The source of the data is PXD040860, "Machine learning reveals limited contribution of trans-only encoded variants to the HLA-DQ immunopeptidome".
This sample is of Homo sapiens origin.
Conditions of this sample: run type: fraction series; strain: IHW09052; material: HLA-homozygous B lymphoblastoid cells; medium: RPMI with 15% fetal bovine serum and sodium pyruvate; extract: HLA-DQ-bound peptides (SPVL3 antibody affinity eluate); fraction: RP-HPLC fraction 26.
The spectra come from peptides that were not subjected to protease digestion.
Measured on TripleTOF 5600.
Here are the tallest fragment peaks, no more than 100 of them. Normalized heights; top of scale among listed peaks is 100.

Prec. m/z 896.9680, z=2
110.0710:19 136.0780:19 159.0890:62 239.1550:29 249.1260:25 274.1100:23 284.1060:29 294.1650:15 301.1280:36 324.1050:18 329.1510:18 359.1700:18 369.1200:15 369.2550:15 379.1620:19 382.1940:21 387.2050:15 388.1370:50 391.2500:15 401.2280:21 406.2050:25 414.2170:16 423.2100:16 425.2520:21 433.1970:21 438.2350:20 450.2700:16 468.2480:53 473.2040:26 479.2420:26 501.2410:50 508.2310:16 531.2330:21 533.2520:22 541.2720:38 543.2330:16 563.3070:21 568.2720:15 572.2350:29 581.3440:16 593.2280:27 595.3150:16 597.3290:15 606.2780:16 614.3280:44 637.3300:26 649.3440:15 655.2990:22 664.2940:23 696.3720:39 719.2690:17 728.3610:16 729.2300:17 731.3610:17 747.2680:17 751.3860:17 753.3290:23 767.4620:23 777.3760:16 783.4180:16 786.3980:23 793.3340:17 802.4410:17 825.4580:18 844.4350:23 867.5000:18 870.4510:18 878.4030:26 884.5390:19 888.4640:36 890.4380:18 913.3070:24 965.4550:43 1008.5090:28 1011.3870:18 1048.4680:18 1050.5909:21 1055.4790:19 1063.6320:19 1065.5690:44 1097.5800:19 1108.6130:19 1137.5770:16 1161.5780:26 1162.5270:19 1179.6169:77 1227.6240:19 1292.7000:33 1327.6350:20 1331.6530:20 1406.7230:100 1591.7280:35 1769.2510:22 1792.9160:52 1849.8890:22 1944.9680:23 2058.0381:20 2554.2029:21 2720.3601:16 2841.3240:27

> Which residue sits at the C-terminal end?
Lysine, i.e. K.

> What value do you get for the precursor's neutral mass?
(m/z − 1.00728) × 2 = 1791.921 Da.

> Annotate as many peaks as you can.
1406.72 y13
1179.62 y11
159.09 immonium W
468.25 y4
1792.92 p
501.24 b4
614.33 b5
1065.57 y10
696.37 y6
888.46 p-NH3^2+
1292.70 y12
1008.51 y9
878.40 y8-NH3
1161.58 y11-H2O
563.31 y5-H2O
1097.58 b10
581.34 y5
728.36 b6
414.22 WNL internal
387.21 b3
597.33 b5-NH3

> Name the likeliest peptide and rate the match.
LSWNLNGLQADLSSFK [0.99]

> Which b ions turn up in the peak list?
b3, b4, b5, b6 and b10.

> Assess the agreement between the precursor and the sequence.
Calc. m/z 896.9651, error +3.3 ppm.

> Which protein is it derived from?
Low affinity immunoglobulin epsilon Fc receptor (FCER2, P06734), residues 109 to 124.